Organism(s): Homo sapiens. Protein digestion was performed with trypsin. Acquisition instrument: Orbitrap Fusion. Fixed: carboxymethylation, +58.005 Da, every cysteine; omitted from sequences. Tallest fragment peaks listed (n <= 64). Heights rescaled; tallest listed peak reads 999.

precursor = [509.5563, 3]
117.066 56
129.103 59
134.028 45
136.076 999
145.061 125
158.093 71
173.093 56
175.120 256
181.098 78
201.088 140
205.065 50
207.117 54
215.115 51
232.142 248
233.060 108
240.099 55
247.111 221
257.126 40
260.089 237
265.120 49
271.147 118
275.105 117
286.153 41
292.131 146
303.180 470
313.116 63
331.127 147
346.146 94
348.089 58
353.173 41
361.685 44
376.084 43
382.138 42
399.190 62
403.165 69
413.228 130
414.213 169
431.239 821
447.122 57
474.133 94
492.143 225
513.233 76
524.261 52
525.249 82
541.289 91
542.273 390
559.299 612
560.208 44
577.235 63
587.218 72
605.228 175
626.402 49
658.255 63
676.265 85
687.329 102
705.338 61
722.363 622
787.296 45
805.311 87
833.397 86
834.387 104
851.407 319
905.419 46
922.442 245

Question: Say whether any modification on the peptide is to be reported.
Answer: No, none.

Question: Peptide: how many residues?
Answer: 14 residues long.

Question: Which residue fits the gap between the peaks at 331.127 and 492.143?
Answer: The difference is 161.016, which corresponds to cysteine (C) with carboxymethylation, residue mass 161.015.

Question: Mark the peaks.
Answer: 117.066 (a2), 136.076 (immonium Y), 145.061 (b2), 158.093 (y1-NH3), 173.093 (internal-AE-CO), 175.120 (y1), 201.088 (internal-AE), 205.065 (internal-AC-CO), 215.115 (y2-NH3), 232.142 (y2), 233.060 (internal-AC), 247.111 (internal-CI-CO), 257.126 (internal-QQ), 260.089 (b3), 275.105 (internal-CI), 286.153 (y3-NH3), 292.131 (internal-YQ), 303.180 (y3), 313.116 (b4-H2O), 331.127 (b4), 346.146 (internal-ACI), 348.089 (internal-DAC), 353.173 (y6-NH3++), 361.685 (y6++), 413.228 (y4-H2O), 414.213 (y4-NH3), 431.239 (y4), 474.133 (b5-H2O), 492.143 (b5), 542.273 (y5-NH3), 559.299 (y5), 577.235 (a6), 587.218 (b6-H2O), 605.228 (b6), 658.255 (b7-H2O), 676.265 (b7), 705.338 (y6-NH3), 722.363 (y6), 787.296 (b8-H2O), 805.311 (b8), 833.397 (y7-H2O), 834.387 (y7-NH3), 851.407 (y7), 905.419 (y8-NH3), 922.442 (y8)

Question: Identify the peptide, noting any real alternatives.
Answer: SGDACIAEYQQAGR
Assignment confidence: high, 99%
Next best: -